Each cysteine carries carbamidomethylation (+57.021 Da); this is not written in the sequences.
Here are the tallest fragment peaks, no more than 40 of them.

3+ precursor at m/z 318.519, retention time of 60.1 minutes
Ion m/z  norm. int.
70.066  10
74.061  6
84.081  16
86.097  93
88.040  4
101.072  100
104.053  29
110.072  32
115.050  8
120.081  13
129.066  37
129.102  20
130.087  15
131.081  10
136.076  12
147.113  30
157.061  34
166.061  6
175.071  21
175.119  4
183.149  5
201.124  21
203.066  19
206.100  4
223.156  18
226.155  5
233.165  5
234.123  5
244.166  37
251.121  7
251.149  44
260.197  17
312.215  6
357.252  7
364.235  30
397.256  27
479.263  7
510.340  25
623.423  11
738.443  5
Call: GASDIIHIK, near certain, 99%
Modified residues: none; Calculated mass: 952.5342 Da; Matched intensity: 72%; Bonds covered: 6 of 8; Neutral mass: 952.535 Da; Termini: one end was not made by the enzyme; Stretches of unproven order: G1-A2, S3-D4
Labelled peaks: a2 (101.07), L/I immonium (86.10), int IH (251.15), b2 (129.07), H immonium (110.07), y1 (147.11), int IIH (364.24), y3 (397.26), y4 (510.34), int SD-CO (175.07), y1-H2O (129.10), int SD (203.07), int IH-CO (223.16), y2 (260.20), K-NH3 immonium (84.08), y1-NH3 (130.09), y5 (623.42), int DIIH (479.26), y5++ (312.22), y1++ (74.06), D immonium (88.04)

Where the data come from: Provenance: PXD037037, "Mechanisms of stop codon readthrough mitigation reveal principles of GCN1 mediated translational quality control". The study's record names Caenorhabditis elegans and Homo sapiens. Protein cleavage by trypsin. Recorded with HCD fragmentation (instrument: Q Exactive HF).